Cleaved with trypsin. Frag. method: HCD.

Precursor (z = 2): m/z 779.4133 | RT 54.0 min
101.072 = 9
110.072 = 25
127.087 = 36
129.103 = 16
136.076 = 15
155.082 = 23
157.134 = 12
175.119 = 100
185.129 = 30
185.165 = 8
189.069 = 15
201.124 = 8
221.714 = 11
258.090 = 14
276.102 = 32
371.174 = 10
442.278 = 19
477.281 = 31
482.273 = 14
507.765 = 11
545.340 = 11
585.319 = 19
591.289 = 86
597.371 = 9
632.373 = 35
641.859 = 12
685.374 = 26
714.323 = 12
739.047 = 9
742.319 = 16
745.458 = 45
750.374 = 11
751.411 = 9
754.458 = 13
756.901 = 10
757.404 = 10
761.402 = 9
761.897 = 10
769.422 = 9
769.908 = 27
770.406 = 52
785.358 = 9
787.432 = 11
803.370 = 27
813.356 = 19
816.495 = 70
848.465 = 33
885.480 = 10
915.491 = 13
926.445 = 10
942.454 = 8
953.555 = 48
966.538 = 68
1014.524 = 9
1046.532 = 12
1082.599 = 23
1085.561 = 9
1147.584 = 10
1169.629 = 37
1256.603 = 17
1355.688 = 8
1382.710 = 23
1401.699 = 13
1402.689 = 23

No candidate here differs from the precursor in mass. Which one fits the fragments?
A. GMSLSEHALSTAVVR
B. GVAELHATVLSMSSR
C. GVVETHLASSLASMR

A
Matched b and y ions: 17 for A, 2 for B and 2 for C.

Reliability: 90%
Explained peaks: y1 = 175.119 | y5 = 545.340 | y6 = 632.373 | y7 = 745.458 | y8 = 816.495 | y9 = 953.555 | y9^2 = 477.281 | y10 = 1082.599 | y11 = 1169.629 | y11^2 = 585.319 | y12^2 = 641.859 | y13^2 = 685.374 | b2 = 189.069 | b3 = 276.102 | b7 = 742.319 | b8 = 813.356 | b9 = 926.445 | b3-18 = 258.090 | b4-18 = 371.174 | a7 = 714.323 | a8 = 785.358 | precursor-18^2 = 770.406 | internal AL-28 = 157.134 | internal AL = 185.129 | internal SL = 201.124 | imm. H = 110.072